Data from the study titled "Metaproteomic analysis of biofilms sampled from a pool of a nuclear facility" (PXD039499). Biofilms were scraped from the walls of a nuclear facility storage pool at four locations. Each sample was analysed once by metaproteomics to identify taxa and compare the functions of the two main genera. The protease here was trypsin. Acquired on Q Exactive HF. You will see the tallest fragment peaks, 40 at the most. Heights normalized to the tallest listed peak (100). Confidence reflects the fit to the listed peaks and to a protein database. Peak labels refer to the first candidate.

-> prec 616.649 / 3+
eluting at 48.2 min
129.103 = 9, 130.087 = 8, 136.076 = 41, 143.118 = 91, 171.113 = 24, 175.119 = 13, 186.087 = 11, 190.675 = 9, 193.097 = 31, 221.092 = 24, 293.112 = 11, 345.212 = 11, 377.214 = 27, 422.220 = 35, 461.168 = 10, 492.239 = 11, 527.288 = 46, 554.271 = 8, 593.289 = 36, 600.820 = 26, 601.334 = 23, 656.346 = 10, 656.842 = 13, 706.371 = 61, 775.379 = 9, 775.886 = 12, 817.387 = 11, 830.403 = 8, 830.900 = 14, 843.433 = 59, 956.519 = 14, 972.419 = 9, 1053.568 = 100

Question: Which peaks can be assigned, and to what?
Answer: 175.12 y1, 377.21 y3, 492.24 y4, 593.29 y5, 706.37 y6, 843.43 y7, 422.22 y7++, 956.52 y8, 1053.57 y9, 527.29 y9++, 600.82 y10++, 775.38 y13++, 171.11 b2, 656.35 y11-H2O++, 830.40 y14-H2O++, 830.90 y14-NH3++, 143.12 a2, 186.09 internal QG, 193.10 internal GY-CO, 221.09 internal GY, 293.11 internal YE, 136.08 immonium Y, 656.84 y11-H2O++ 13C, 775.89 y13++ 13C

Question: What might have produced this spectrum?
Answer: AVQGYEFPIHLTDTTR (very strong)

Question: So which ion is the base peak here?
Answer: You are looking at y9 at m/z 1053.568, which corresponds to the last 9 residues (PIHLTDTTR), charge 1+.

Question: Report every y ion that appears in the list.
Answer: y1, y3, y4, y5, y6, y7, y8, y9, y10 and y13.

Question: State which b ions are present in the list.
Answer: b2.

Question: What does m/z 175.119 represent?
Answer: The ion at m/z 175.119 is y1, corresponding to the last residue (R), charge 1+.